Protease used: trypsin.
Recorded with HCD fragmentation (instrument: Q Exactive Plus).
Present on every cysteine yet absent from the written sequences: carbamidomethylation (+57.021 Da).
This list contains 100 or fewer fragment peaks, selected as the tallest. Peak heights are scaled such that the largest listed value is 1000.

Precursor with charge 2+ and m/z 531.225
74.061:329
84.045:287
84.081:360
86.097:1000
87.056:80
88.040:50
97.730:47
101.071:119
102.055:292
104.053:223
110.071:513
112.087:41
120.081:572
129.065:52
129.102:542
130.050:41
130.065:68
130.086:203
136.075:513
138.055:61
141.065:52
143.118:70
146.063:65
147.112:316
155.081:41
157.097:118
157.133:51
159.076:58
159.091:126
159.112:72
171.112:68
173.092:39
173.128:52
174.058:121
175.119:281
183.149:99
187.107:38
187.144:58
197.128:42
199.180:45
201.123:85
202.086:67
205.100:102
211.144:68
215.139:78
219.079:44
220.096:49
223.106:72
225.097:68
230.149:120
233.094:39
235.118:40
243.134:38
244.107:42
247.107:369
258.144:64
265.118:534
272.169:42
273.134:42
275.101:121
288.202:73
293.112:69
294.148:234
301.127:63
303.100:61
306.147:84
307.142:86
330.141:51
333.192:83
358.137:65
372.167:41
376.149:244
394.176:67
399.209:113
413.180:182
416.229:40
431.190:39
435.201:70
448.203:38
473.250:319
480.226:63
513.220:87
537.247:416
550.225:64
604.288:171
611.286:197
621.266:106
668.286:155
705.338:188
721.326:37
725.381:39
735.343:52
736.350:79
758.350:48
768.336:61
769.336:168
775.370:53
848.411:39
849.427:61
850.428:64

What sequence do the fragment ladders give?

Precursor (2+) at m/z 531.225: neutral mass 1060.435 Da.

The y-ion series, read from the C-terminus, with a start of 19.018 (water plus a proton):
y1 147.112: +128.094 = K
y2 294.148: +147.036 = M(+15.99)
y3 480.226: +186.078 = W
y4 537.247: +57.021 = G
y5 668.286: +131.039 = M
y6 769.336: +101.050 = T
Remaining mass between the last y ion and MH+: 292.11 = a gap (could be E + Y, in either order)

Putting the steps together: <gap 292.11>TMGWM[Oxidation]K. This is not a full sequence.

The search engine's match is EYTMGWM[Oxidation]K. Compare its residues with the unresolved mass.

- EY: calculated 292.106, observed 292.11
The peptide's calculated mass is 1060.436 Da.

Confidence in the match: 0.99
Fragment matches:
mz,ion
74.061,immonium T
84.045,immonium E-H2O
84.081,immonium K-NH3
102.055,a1
104.053,immonium M
129.102,y1-H2O
130.086,y1-NH3
136.075,immonium Y
147.112,y1
159.091,immonium W
230.149,y2-CH4SO
265.118,a2
275.101,b2-H2O
293.112,b2
294.148,y2
376.149,b3-H2O
416.229,y3-CH4SO
473.250,y4-CH4SO
480.226,y3
537.247,y4
604.288,y5-CH4SO
668.286,y5
705.338,y6-CH4SO
769.336,y6